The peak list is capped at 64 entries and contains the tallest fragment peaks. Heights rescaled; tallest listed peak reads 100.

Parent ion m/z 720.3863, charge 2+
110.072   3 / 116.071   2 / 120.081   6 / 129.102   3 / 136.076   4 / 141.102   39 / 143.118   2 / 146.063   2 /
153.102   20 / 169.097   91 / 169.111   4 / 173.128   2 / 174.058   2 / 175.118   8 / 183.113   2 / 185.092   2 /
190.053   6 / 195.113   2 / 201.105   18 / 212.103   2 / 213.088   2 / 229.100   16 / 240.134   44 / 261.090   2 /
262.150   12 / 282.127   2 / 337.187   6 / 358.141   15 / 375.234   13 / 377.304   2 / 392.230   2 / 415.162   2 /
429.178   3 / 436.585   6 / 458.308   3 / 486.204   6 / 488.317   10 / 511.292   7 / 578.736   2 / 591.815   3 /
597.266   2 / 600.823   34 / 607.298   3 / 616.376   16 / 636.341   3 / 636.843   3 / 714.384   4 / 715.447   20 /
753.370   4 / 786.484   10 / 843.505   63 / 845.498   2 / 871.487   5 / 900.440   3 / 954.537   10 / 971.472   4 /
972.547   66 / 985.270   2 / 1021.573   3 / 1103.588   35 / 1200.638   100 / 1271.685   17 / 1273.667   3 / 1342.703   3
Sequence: PAAPMEGAVQLLSR (prob. 0.99)
Theoretical neutral mass: 1438.7602 Da
Intensity explained: 84%
Interpreted peaks: 141.10 a2, 169.10 b2, 175.12 y1, 201.11 PM-CO internal, 229.10 PM internal, 240.13 b3, 261.09 ME internal, 262.15 y2, 337.19 b4, 358.14 PME internal, 375.23 y3, 415.16 PMEG internal, 429.18 APME internal, 486.20 PMEGA internal, 488.32 y4, 591.82 y11-H2O²⁺, 597.27 b6, 600.82 y11²⁺, 616.38 y5, 636.34 y12²⁺, 636.84 y12²⁺+i, 715.45 y6, 786.48 y7, 843.51 y8, 954.54 y9-H2O, 972.55 y9, 1103.59 y10, 1200.64 y11, 1271.69 y12, 1342.70 y13

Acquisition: The sample under study is from Homo sapiens. Peptides were generated by digestion with trypsin. Peptides were fragmented with HCD.